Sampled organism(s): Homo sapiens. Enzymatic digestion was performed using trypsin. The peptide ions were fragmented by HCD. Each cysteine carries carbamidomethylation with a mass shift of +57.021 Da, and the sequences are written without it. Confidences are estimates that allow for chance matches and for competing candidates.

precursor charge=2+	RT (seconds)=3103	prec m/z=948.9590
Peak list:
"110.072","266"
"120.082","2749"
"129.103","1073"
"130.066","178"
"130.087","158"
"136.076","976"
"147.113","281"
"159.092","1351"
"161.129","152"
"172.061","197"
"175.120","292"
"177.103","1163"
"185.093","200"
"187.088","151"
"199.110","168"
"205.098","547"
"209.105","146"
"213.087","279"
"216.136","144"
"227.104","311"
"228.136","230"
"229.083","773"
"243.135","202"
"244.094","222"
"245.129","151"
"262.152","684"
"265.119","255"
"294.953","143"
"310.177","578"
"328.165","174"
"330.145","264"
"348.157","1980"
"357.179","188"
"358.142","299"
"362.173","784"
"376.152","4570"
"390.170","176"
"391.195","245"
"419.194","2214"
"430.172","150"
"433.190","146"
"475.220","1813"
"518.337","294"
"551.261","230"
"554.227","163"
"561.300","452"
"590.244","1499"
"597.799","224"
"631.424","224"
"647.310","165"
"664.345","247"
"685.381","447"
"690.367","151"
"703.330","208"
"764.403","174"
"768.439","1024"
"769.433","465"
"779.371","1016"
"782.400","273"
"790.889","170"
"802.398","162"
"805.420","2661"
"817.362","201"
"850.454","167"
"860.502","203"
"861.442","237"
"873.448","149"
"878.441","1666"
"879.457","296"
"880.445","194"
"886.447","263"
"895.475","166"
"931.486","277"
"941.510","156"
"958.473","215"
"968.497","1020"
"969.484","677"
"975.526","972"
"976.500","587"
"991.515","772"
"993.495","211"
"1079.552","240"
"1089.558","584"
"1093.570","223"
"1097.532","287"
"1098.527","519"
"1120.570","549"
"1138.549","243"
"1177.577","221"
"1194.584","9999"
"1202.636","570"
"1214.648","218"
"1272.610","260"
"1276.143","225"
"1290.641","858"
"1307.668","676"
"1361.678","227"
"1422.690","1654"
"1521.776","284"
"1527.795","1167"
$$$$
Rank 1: [Acetyl]-EGFVDLPEYPFGLESR, probability 99%
Precursor mass error: +4.9 ppm
Matched intensity: 62%
Species: Homo sapiens
Identified fragments: y1 at 175.12, y2 at 262.15, y3 at 391.20, y5 at 561.30, y7 at 805.42, y8 at 968.50, y9 at 1097.53, y10 at 1194.58, y10²⁺ at 597.80, y11 at 1307.67, y12 at 1422.69, y13 at 1521.78, b1 at 172.06, b2 at 229.08, b3 at 376.15, b4 at 475.22, b5 at 590.24, b6 at 703.33, y2-NH3 at 245.13, y6-H2O at 690.37, y11-NH3 at 1290.64, b3-H2O at 358.14, a3 at 348.16, int(GF-CO) at 177.10, int(PE-CO) at 199.11, int(GF) at 205.10, int(PE) at 227.10, int(LE) at 243.14, int(FVD) at 362.17, int(PEY) at 390.17, int(GFVD) at 419.19, imm F at 120.08, imm Y at 136.08